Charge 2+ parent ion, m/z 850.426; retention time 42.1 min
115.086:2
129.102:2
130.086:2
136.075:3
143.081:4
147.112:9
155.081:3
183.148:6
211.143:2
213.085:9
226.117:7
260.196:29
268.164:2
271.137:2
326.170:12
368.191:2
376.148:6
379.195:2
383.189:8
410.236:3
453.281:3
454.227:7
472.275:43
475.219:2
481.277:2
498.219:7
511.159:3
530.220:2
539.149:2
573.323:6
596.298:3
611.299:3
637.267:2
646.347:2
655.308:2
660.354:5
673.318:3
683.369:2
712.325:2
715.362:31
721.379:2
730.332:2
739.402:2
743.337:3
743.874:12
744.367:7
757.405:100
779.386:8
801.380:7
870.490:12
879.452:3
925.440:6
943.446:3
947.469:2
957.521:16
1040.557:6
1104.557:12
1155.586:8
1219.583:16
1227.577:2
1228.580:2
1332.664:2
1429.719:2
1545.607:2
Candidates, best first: {"AAAGPLDM[+15.9949]SLPSTPDIK": "99%"}
Modified residues: oxidation on M8 | Protein match: Cyclic AMP-dependent transcription factor ATF-7 (ATF7, P17544) | Location: 89-105 | Taxon: Homo sapiens | Order not shown by the fragments: P14-D15
Assigned peaks:
115.086:2 = a2
129.102:2 = y1-H2O
130.086:2 = y1-NH3
136.075:3 = unassigned
143.081:4 = b2
147.112:9 = y1
155.081:3 = internal GP
183.148:6 = internal PL-CO
211.143:2 = internal PL
213.085:9 = internal PD
226.117:7 = internal AGP
260.196:29 = y2
268.164:2 = internal GPL
271.137:2 = b4
326.170:12 = internal PLD
368.191:2 = b5
376.148:6 = unassigned
379.195:2 = unassigned
383.189:8 = internal GPLD
410.236:3 = unassigned
453.281:3 = a6
454.227:7 = unassigned
472.275:43 = y4
475.219:2 = unassigned
481.277:2 = b6
498.219:7 = internal PSTPD
511.159:3 = unassigned
530.220:2 = unassigned
539.149:2 = unassigned
573.323:6 = y5
596.298:3 = b7
611.299:3 = internal PSTPDI
637.267:2 = unassigned
646.347:2 = unassigned
655.308:2 = unassigned
660.354:5 = y6
673.318:3 = internal PLDM[+15.9949]SL
683.369:2 = y13-CH4SO^2+
712.325:2 = unassigned
715.362:31 = y13^2+
721.379:2 = unassigned
730.332:2 = unassigned
739.402:2 = y7-H2O
743.337:3 = b8
743.874:12 = y14^2+
744.367:7 = unassigned
757.405:100 = y7
779.386:8 = y15^2+
801.380:7 = unassigned
870.490:12 = y8
879.452:3 = b10-CH4SO
925.440:6 = b10-H2O
943.446:3 = b10
947.469:2 = unassigned
957.521:16 = y9
1040.557:6 = y10-CH4SO
1104.557:12 = y10
1155.586:8 = y11-CH4SO
1219.583:16 = y11
1227.577:2 = unassigned
1228.580:2 = b13
1332.664:2 = y12
1429.719:2 = y13
1545.607:2 = unassigned

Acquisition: Material from Homo sapiens was analysed. Proteolytic enzyme: trypsin. Precursors were fragmented using HCD.